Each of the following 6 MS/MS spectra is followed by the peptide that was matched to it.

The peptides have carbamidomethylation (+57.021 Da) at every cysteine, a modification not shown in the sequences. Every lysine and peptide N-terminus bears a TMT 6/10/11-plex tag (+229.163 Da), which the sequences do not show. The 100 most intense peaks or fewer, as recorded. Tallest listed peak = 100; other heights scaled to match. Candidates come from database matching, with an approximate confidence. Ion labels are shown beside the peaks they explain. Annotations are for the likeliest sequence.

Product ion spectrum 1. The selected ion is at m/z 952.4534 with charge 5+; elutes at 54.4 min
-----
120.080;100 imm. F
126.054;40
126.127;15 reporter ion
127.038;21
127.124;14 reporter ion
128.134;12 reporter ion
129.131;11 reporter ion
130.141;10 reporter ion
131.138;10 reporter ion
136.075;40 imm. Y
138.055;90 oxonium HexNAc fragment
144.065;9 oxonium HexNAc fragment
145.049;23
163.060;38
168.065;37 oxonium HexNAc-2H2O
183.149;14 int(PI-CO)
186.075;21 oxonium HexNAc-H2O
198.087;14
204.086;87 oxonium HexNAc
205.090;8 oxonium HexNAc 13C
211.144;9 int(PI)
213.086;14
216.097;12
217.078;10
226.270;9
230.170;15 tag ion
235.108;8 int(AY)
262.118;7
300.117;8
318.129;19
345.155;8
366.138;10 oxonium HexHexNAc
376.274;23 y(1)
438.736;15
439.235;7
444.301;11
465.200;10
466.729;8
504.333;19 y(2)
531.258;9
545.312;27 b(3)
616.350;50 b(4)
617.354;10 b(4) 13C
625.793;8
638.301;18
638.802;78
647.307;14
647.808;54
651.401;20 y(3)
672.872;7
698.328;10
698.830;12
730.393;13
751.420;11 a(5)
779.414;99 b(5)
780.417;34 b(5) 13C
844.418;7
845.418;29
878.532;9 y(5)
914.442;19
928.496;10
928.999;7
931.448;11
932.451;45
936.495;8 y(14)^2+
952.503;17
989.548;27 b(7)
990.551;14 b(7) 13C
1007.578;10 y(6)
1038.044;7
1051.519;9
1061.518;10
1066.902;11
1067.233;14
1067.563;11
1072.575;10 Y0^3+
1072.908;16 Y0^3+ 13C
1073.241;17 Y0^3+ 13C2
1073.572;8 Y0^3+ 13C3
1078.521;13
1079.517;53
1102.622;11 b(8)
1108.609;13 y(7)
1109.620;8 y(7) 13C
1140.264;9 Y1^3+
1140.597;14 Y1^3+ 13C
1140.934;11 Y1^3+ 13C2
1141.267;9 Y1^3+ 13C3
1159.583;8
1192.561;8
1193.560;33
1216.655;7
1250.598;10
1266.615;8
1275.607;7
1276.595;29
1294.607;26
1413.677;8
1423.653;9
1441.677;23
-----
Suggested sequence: SLDAYPILNQAQALEN[Glycan:HexNAc2Hex7]HTEVQFQK via the M+2 peak
Probability: 0.90
Explained intensity: 52%
Protein: Integrin alpha-3 (ITGA3, P26006)
Protein's organism: Homo sapiens
Order not shown by the fragments: S1-D3, P6-I7, N9-Q10, A11-H17, V20-Q21

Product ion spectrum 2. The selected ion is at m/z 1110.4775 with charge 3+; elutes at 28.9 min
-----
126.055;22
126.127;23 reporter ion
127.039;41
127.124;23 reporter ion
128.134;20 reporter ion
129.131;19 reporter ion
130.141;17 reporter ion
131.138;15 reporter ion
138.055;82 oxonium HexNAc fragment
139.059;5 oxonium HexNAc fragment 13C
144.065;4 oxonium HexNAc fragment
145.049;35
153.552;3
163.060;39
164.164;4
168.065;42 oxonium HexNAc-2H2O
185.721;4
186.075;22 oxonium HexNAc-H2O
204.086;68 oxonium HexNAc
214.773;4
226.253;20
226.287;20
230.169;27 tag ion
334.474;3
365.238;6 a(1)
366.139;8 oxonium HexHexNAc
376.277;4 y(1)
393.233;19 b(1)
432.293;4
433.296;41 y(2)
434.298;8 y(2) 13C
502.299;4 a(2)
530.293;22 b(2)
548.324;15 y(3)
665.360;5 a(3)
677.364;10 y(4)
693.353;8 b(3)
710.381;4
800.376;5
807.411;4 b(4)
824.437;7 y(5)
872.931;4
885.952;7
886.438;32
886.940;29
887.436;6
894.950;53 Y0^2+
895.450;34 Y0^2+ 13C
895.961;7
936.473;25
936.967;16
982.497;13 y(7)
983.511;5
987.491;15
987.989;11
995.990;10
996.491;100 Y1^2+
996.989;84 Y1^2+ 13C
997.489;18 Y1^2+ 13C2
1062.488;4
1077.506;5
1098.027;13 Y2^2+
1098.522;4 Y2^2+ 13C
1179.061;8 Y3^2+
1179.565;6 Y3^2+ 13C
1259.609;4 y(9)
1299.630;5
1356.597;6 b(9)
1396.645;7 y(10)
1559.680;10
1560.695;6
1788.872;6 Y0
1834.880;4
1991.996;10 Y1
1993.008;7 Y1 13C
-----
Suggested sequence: YHYN[Glycan:HexNAc2Hex7]GTFEDGK
Probability: 0.90
Explained intensity: 69%
Protein: Peptidyl-prolyl cis-trans isomerase FKBP10 (FKBP10, Q96AY3)
Protein's organism: Homo sapiens
Order not shown by the fragments: G5-T6

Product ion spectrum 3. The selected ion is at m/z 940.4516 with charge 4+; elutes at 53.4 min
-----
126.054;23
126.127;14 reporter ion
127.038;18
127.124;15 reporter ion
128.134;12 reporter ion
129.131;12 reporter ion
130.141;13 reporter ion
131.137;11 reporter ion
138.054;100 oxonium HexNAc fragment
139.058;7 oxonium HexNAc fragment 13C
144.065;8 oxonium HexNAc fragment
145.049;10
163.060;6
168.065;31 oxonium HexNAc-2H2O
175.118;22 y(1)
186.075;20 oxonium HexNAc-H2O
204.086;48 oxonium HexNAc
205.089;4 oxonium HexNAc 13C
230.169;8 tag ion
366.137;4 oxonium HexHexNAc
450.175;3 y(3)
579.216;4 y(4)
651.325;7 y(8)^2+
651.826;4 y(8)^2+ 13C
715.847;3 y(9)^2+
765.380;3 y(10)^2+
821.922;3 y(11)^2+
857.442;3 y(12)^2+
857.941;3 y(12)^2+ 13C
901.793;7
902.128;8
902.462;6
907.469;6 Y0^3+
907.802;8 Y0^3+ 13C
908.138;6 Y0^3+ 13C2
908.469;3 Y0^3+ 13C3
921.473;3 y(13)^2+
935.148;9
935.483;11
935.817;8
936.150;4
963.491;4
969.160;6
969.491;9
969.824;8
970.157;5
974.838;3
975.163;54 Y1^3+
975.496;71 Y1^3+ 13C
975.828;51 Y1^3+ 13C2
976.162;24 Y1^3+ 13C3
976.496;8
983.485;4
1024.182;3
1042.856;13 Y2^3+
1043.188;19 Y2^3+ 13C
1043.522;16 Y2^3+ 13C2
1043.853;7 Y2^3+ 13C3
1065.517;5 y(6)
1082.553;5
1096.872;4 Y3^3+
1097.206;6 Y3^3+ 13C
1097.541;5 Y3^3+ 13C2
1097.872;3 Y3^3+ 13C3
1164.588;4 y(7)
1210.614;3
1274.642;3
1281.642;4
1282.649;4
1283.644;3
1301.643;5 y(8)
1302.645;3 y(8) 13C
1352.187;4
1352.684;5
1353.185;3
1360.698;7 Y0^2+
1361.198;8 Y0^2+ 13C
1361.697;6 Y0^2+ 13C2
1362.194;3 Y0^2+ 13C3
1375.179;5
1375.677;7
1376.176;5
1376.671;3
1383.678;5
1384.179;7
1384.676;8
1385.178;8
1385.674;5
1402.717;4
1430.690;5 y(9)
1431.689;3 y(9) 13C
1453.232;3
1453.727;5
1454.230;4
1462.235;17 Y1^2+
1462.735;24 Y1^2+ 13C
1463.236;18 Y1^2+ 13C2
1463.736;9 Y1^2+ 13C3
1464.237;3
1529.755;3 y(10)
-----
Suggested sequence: TN[Glycan:HexNAc2Hex3Fuc1]STFVQALVEHVKEECDR
Probability: 0.90
Explained intensity: 75%
Protein: Prosaposin (PSAP, P07602)
Protein's organism: Homo sapiens
Order not shown by the fragments: T1-V6, K14-E15, C17-D18

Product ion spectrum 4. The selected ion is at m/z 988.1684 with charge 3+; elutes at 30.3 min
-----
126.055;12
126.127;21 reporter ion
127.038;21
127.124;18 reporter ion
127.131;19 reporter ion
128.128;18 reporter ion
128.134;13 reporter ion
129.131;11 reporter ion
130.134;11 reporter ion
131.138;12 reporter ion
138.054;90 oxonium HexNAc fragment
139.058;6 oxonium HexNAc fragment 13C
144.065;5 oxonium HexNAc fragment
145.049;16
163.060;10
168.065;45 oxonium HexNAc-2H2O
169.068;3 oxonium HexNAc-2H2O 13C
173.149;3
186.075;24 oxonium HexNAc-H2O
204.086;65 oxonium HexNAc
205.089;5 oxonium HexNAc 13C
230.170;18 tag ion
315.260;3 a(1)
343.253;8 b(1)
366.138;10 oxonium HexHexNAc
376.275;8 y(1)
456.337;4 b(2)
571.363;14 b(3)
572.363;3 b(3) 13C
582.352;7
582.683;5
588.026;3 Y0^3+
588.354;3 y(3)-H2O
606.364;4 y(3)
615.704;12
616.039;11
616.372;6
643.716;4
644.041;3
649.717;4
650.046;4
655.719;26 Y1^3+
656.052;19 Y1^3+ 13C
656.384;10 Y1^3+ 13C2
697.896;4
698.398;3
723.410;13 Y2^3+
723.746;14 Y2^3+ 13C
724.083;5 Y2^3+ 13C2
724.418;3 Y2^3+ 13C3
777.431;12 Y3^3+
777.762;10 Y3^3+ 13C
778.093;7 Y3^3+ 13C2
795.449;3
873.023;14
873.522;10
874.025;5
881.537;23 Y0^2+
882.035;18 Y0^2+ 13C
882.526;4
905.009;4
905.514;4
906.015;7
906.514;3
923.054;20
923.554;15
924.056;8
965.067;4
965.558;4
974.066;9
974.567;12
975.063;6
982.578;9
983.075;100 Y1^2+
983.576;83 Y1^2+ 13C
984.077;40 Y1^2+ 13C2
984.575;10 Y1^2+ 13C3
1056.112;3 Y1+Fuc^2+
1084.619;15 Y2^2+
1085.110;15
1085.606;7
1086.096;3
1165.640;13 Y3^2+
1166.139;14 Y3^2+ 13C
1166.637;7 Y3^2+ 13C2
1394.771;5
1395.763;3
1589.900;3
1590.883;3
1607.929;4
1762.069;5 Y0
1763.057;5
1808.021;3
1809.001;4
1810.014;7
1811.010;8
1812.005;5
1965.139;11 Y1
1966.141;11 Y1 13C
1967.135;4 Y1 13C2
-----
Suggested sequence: LIDNN[Glycan:HexNAc2Hex4Fuc1]KTEK
Probability: 0.90
Explained intensity: 73%
Protein: Prosaposin (PSAP, P07602)
Protein's organism: Homo sapiens
Order not shown by the fragments: N4-K6, T7-E8

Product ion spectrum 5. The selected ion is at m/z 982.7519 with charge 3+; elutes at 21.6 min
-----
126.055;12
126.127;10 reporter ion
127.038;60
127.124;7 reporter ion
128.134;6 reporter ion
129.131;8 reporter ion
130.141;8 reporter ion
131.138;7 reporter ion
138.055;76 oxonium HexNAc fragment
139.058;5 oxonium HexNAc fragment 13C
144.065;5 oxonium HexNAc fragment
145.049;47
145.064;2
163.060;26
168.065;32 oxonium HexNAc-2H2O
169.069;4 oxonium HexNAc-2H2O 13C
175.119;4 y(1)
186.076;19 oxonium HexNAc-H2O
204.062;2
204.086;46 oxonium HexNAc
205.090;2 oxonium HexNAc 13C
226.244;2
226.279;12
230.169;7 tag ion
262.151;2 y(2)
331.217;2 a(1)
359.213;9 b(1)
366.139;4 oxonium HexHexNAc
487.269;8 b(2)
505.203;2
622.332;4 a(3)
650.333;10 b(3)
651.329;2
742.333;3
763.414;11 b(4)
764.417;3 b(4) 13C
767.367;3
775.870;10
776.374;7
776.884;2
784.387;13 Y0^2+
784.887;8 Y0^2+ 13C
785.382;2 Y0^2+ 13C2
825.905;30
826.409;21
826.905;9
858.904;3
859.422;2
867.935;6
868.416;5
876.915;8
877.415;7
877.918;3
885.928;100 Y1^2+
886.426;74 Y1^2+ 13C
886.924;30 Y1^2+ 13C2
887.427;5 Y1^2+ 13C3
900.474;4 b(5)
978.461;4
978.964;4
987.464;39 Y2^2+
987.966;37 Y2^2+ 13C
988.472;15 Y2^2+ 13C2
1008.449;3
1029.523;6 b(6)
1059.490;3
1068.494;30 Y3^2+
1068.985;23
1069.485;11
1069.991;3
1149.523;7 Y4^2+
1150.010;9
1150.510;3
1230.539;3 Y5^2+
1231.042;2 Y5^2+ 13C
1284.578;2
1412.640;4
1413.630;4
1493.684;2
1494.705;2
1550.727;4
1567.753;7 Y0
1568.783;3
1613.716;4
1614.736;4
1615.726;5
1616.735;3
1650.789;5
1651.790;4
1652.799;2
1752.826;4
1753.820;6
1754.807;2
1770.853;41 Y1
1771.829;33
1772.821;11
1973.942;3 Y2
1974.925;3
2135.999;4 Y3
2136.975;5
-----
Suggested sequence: EQYIHEN[Glycan:HexNAc2Hex6]YSR
Probability: 0.90
Explained intensity: 61%
Protein: Multifunctional procollagen lysine hydroxylase and glycosyltransferase LH3 (PLOD3, O60568)
Protein's organism: Homo sapiens
Order not shown by the fragments: N7-Y8

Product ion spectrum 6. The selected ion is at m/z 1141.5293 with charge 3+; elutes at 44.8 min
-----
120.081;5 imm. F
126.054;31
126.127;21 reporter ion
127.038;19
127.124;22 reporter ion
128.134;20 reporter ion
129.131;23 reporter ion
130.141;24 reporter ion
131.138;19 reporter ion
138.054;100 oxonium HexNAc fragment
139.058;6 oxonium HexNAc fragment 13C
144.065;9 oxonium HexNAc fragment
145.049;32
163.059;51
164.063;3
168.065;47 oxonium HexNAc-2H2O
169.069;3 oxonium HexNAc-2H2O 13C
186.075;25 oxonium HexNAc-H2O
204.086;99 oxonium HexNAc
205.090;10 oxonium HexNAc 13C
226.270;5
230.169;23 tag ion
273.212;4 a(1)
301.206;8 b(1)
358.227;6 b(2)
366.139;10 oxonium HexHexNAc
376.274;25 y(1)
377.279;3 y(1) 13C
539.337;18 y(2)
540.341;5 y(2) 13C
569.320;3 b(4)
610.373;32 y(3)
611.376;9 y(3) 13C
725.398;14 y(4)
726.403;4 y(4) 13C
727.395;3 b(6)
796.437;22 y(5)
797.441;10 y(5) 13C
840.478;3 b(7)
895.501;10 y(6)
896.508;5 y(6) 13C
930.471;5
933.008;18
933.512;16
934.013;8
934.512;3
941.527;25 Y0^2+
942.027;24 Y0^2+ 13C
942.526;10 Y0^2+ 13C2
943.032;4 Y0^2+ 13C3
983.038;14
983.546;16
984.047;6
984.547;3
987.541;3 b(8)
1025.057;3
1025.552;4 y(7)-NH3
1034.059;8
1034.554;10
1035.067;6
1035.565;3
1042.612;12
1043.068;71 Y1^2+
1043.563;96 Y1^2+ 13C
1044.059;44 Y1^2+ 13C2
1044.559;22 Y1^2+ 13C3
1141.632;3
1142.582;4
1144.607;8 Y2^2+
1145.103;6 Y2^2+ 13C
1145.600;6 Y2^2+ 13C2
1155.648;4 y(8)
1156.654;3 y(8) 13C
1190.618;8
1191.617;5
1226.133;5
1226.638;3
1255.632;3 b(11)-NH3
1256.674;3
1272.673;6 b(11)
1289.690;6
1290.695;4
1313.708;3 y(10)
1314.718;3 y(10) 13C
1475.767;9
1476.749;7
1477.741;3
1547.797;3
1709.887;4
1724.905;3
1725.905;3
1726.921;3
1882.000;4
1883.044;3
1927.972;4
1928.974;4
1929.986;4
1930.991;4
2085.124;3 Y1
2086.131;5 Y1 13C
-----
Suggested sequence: AGPN[Glycan:HexNAc2Hex7]GTLFVADAYK
Probability: 0.90
Explained intensity: 73%
Protein: Adipocyte plasma membrane-associated protein (APMAP, Q9HDC9)
Protein's organism: Homo sapiens
Order not shown by the fragments: P3-N4, G5-T6

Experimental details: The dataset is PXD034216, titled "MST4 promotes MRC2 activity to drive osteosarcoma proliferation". Organism(s): Homo sapiens. Recorded for this sample: strain: SaOS-2; material: osteosarcoma cells; tmt mix: MST4 overexpression and empty vector control, three replicates each. enzyme=trypsin. Acquisition details: instrument Orbitrap Fusion, fragmentation HCD.